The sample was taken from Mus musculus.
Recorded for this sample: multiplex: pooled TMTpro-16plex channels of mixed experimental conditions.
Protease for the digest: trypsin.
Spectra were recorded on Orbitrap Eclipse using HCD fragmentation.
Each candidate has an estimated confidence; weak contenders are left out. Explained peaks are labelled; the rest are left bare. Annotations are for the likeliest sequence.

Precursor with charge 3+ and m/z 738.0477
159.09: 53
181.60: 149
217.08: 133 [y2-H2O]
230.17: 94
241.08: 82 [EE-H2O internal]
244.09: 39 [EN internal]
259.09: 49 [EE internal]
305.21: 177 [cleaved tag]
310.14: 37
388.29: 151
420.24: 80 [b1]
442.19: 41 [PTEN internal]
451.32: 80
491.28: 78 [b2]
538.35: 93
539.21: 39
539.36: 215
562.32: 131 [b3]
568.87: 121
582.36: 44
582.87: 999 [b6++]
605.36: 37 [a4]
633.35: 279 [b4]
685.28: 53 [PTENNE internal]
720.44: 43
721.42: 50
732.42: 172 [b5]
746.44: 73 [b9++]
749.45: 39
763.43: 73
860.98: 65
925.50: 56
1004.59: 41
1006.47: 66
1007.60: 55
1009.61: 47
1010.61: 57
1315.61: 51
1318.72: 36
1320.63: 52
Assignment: [+304.2071]-DAAAVK[+304.2071]PTENNEEES
How sure: 99%
Competing matches: none in contention
Mods: a TMTpro tag on the N-terminus and a TMTpro tag on K6 | Molecular formula: C80[13C]14H152N20[15N]4O36 | Calculated mass: 2211.1152 Da | Explained intensity: 57% | From protein: Eukaryotic translation initiation factor 5B (Eif5b, Q05D44) | Residues: 77-91 | Organism: Mus musculus | Measured neutral mass: 2211.121 Da | Termini: one end was not made by the enzyme | Stretches of unproven order: P7-E9, N10-S15